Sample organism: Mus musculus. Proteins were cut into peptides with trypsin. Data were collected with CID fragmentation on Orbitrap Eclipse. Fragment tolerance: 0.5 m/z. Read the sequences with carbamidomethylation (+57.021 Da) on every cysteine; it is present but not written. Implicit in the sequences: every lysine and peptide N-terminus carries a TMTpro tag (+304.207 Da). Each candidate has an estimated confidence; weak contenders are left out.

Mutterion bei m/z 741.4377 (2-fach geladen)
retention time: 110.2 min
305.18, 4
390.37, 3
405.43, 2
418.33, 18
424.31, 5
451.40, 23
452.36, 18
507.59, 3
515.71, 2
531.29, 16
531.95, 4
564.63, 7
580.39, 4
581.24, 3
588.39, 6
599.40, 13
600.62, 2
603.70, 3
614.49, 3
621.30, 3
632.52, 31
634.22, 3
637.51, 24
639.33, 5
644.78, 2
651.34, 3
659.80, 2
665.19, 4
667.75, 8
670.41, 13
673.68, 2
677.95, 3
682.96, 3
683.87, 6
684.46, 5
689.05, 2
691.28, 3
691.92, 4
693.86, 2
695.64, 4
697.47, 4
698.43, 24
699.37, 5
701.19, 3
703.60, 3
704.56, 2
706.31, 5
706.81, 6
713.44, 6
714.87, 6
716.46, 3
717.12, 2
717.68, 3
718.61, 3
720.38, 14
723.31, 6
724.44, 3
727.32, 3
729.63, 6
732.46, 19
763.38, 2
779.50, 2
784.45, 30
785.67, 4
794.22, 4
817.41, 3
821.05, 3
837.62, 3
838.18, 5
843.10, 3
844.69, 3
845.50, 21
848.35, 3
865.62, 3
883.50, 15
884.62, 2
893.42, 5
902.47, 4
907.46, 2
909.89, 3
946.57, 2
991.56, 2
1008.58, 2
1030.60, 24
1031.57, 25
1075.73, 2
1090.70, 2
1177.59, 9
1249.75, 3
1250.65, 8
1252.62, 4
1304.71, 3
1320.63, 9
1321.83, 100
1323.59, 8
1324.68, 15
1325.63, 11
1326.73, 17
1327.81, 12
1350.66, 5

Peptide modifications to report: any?
None to report.

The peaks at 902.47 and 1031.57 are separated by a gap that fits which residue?
Gap 129.10: glutamate (E), residue mass 129.04.

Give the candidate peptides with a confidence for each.
#1 FFVFGEK - 99%

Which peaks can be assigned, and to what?
451.40 -> y1, 580.39 -> y2, 637.51 -> y3, 784.45 -> y4, 883.50 -> y5, 1030.60 -> y6, 599.40 -> b2, 698.43 -> b3, 845.50 -> b4, 902.47 -> b5, 1031.57 -> b6, 865.62 -> y5-H2O, 424.31 -> a1, 670.41 -> a3, 732.46 -> precursor-H2O++, 699.37 -> b3 13C

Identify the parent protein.
ATP-dependent RNA helicase A (Dhx9, O70133), residues 1044 to 1050.

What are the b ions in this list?
b2, b3, b4, b5 and b6.